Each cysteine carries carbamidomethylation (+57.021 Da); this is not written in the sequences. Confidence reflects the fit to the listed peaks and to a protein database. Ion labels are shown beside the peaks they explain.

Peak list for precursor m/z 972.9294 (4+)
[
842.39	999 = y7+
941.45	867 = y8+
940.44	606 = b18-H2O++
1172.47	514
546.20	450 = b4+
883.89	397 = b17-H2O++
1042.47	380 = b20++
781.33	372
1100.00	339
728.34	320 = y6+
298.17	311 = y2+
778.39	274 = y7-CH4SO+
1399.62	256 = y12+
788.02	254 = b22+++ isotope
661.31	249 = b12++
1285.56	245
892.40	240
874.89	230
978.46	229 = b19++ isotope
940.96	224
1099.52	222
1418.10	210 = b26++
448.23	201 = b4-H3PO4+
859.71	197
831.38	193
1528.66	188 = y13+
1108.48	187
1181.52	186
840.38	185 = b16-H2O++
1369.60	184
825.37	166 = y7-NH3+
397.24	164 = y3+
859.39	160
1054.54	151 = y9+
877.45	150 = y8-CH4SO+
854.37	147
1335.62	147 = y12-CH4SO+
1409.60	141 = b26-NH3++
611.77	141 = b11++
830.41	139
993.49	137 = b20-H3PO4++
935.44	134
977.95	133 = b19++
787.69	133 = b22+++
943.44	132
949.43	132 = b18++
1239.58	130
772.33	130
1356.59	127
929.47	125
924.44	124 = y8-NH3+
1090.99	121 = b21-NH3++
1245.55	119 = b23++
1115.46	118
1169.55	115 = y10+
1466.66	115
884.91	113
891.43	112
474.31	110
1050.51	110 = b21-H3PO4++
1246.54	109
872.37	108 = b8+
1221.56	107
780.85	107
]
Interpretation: R(+6)TS(ph)DPSAAVNHVSSTTSLGENYEDDDLVNSDEVM(ox)K(+4), probability 60%; or R(+6)T(ph)SDPSAAVNHVSSTTSLGENYEDDDLVNSDEVM(ox)K(+4), probability 35%
Source protein: Atlastin-2 (ATL2, Q8NHH9)
Organism: Homo sapiens

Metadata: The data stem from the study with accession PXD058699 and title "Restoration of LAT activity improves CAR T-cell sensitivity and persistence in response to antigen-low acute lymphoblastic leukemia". The specimen is from Homo sapiens. Conditions of this sample: strain: Jurkat (CD22BBz CAR clone) co-incubated with NALM6; material: cells; time: 15 min co-incubation; extract: phosphopeptides (TiO2 and Fe-NTA enrichment); fraction: high pH fraction 5. Digestion protease: trypsin. Acquisition details: instrument Q Exactive HF-X, fragmentation HCD.